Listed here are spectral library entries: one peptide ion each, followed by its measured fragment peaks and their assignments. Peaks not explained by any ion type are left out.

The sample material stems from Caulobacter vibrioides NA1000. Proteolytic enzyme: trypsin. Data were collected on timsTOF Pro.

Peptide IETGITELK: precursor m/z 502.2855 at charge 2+
215.139 (0.068) a2
231.099 (0.021) ET internal
243.134 (0.049) b2
260.197 (0.059) y2
373.209 (0.036) a4
383.191 (0.141) b4-H2O
389.239 (0.064) y3
401.203 (0.056) b4
490.286 (0.374) y4
493.277 (0.040) precursor-H2O 2+
514.286 (0.040) b5
597.326 (0.029) b6-H2O
603.366 (0.088) y5
642.385 (0.032) y6-H2O
660.392 (0.324) y6
743.429 (0.030) y7-H2O
761.440 (1.000) y7
872.470 (0.207) y8-H2O
890.487 (0.367) y8
Probability: 99%